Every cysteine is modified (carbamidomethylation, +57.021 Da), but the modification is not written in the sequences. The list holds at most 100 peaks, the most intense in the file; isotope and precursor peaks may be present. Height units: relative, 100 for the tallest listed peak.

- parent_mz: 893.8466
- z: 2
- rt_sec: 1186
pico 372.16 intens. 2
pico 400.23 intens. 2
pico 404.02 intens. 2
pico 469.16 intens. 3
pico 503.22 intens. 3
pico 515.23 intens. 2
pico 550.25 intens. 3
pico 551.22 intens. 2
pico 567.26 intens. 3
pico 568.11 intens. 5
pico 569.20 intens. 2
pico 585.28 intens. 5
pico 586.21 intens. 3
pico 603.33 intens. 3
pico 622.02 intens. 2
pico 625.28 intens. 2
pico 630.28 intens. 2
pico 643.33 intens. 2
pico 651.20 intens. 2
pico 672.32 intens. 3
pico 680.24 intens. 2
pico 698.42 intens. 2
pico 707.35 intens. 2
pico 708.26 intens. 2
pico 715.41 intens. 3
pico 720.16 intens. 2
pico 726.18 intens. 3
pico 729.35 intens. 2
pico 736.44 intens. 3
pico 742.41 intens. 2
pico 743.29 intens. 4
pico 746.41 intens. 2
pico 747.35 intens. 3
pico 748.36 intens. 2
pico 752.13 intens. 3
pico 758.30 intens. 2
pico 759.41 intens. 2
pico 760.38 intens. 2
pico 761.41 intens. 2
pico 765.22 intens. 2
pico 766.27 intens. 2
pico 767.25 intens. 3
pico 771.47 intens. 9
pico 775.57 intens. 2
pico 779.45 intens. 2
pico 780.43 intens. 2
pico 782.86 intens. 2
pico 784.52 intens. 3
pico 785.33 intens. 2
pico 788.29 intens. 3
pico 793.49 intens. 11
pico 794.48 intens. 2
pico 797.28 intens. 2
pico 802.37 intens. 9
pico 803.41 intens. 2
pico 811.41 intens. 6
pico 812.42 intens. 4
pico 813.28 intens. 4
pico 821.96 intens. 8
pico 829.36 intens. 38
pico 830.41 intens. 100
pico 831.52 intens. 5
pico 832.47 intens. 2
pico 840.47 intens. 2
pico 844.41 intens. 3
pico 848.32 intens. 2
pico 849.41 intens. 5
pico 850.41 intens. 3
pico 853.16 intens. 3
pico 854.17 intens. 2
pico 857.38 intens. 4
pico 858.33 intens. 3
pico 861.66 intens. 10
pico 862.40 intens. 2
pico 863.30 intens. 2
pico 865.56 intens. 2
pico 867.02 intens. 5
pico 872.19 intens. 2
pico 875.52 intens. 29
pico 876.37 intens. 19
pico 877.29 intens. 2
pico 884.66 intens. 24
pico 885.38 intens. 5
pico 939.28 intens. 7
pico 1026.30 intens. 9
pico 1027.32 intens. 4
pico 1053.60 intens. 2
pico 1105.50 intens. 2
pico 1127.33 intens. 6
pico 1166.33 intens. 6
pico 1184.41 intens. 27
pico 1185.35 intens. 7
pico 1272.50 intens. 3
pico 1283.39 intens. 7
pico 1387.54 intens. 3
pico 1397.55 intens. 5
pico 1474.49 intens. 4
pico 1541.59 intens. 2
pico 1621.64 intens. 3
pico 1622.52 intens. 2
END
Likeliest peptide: GSGTSNVGTSGDHDDSFM[+15.9949] - 0.99
Chemical formula: C69H103N21O33S; Precursor mass error: +2.2 ppm; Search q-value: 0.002; Residues whose order the peaks leave open: G1-S2, T4-S5, G11-D12, H13-D14
Assignments: 400.23 [y3] | 515.23 [y4] | 585.28 [b7-18] | 603.33 [b7] | 743.29 [b9-18] | 761.41 [b9] | 767.25 [y6] | 793.49 [y15^2+] | 802.37 [b17-18^2+] | 821.96 [y16^2+] | 830.41 [b10-18] | 831.52 [b10-18 isotope] | 848.32 [b10] | 884.66 [prec-18^2+] | 939.28 [y8] | 1026.30 [y9] | 1027.32 [y9 isotope] | 1127.33 [y10] | 1166.33 [y11-18] | 1184.41 [y11] | 1185.35 [y11 isotope] | 1272.50 [b14] | 1283.39 [y12] | 1387.54 [b15] | 1397.55 [y13] | 1474.49 [b16] | 1621.64 [b17] | 1622.52 [b17 isotope]

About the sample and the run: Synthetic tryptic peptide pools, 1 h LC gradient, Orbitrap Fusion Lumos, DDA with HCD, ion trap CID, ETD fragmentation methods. Frag. method: CID. Fragment tolerance: 0.5 m/z. Origin: chemical peptide synthesis.